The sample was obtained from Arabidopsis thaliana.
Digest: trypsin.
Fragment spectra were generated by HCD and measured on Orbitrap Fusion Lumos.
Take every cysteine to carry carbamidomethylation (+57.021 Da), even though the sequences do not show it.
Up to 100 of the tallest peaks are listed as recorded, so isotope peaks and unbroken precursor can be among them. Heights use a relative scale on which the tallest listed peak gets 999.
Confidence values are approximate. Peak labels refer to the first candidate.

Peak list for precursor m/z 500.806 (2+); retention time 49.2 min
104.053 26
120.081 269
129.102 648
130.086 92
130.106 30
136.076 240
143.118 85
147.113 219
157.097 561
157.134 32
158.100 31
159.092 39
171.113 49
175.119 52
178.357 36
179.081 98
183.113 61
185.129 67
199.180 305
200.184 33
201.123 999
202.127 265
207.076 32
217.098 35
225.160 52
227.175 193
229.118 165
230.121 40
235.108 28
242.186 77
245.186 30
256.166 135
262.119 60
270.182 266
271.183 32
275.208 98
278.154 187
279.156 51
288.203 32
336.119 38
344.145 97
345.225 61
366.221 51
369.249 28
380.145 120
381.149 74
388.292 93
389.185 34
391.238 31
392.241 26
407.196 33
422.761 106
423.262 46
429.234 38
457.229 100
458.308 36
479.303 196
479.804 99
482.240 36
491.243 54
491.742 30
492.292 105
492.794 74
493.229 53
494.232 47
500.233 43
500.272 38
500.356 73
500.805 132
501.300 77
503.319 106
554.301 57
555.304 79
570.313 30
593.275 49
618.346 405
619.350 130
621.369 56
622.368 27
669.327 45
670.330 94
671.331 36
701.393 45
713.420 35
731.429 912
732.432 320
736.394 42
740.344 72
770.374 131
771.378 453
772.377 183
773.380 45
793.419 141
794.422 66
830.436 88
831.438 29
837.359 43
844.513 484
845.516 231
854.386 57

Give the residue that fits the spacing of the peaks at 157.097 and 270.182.
The separation is 113.085, consistent with leucine or isoleucine (L/I) at residue mass 113.084.

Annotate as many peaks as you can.
201.123 [int(LD-CO)]; 731.429 [y(6)]; 129.102 [a(1)]; 157.097 [b(1)]; 844.513 [y(7)]; 618.346 [y(5)]; 732.432 [y(6) 13C]; 199.180 [int(LL-CO)]; 270.182 [b(2)]; 202.127 [int(LD-CO) 13C]; 845.516 [y(7) 13C]; 147.113 [y(1)]; 227.175 [int(LL)]; 229.118 [int(LD)]; 500.805 [parent^2]; 619.350 [y(5) 13C]; 503.319 [y(4)]; 422.761 [y(7)^2]; 492.292 [parent-NH3^2]; 457.229 [int(LLDD)]; 275.208 [y(2)]; 344.145 [int(LDD)]; 388.292 [y(3)]; 130.086 [y(1)-NH3]; 242.186 [a(2)]; 492.794 [parent-NH3^2 13C]; 366.221 [y(6)^2]; 423.262 [y(7)^2 13C]; 230.121 [int(LD) 13C]; 713.420 [y(6)-H2O]; 200.184 [int(LL-CO) 13C]; 271.183 [b(2) 13C]; 158.100 [b(1) 13C]; 130.106 [a(1) 13C]

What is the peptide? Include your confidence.
(+43.01)-LLLDDLKK
Est. probability: 85%

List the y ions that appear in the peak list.
y1, y2, y3, y4, y5, y6 and y7.

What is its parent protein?
Protochlorophyllide reductase C, chloroplastic (PORC, O48741), residues 209 to 216 (other genes whose proteins hold it: 3).